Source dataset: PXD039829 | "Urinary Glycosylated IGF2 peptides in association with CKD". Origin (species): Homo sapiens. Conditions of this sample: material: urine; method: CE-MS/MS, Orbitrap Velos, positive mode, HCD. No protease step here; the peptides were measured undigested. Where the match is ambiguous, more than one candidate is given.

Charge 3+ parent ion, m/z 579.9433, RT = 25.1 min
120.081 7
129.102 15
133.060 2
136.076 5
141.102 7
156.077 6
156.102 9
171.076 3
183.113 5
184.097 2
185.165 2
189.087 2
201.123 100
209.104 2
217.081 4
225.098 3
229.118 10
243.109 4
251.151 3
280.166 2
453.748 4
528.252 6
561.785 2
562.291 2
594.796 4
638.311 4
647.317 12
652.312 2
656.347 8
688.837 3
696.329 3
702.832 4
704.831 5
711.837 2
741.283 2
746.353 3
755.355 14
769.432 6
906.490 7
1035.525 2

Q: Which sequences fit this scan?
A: DITDGNSEHLKREHS - 0.99

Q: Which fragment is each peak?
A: 189.087 internal-TD-CO; 201.123 a2; 217.081 internal-TD; 225.098 y2-H2O; 229.118 b2; 243.109 y2; 251.151 internal-HL; 453.748 y7 2+; 528.252 y4; 561.785 y9 2+; 562.291 y9 2+ isotope; 638.311 y11-H2O 2+; 647.317 y11 2+; 656.347 y5; 704.831 y12 2+; 746.353 y13-H2O 2+; 755.355 y13 2+; 769.432 y6; 906.490 y7; 1035.525 y8

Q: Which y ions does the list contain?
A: y2, y4, y5, y6, y7, y8, y9, y11, y12 and y13.

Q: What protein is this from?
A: Vesicular integral-membrane protein VIP36 (LMAN2, Q12907), residues 45 to 59.

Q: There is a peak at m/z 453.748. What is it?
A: The identity of the m/z 453.748 peak is y7 2+: the last 7 residues (HLKREHS), charge 2+.

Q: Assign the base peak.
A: The ion at m/z 201.123 is a2, corresponding to the first 2 residues (DI), charge 1+, minus CO.